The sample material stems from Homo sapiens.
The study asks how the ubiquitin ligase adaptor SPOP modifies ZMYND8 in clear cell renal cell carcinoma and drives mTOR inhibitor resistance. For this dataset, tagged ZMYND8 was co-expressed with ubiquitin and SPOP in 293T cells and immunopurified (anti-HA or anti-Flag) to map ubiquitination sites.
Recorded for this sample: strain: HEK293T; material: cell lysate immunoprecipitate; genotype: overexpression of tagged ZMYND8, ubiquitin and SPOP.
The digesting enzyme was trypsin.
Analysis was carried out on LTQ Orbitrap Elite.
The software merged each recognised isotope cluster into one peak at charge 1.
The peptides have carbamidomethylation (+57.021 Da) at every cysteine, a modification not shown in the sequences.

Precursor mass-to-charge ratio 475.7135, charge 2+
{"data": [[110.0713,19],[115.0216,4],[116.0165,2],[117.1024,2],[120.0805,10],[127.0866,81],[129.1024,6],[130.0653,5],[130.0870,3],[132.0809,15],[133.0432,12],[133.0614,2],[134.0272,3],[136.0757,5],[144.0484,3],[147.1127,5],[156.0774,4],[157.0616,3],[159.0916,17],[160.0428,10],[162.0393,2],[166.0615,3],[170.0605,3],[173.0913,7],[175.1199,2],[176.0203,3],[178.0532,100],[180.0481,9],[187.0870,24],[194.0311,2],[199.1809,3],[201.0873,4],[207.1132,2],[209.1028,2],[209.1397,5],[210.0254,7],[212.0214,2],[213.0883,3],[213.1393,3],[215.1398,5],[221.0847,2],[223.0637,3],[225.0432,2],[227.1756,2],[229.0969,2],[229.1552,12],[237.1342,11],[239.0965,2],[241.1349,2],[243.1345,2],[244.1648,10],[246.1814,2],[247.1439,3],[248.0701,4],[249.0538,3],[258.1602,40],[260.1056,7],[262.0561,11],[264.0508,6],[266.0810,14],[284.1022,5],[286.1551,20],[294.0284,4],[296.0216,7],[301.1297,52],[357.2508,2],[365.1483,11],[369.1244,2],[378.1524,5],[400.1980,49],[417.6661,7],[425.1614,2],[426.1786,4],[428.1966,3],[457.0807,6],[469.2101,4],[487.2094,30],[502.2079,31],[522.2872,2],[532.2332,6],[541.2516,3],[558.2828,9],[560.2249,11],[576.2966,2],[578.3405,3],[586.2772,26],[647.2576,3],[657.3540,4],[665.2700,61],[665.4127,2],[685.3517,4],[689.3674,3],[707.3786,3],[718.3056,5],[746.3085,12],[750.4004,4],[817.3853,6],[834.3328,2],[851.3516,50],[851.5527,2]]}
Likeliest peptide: VWYHVCS
Estimated probability: 98%
Alternatives: -
Calculated monoisotopic mass: 949.4116 Da; Share of listed intensity explained: 42%; From protein: ATP-dependent RNA helicase DDX1 (DDX1, Q92499); Precursor neutral mass: 949.412 Da; Specificity: one end was not made by the enzyme; Residues the ladder does not order: C6-S7
Interpreted peaks:
y5	665.2700
y6	851.3516
internal YHV	400.1980
a2	258.1602
y4	502.2079
internal WYH	487.2094
b4	586.2772
b2	286.1551
imm(H)	110.0713
imm(W)	159.0916
y2	266.0810
imm(C(cam))	133.0432
internal YHVC	560.2249
y3	365.1483
a4	558.2828
imm(Y)	136.0757
a5	657.3540
b5	685.3517
y6++	426.1786
y2-H2O	248.0701
y5-H2O	647.2576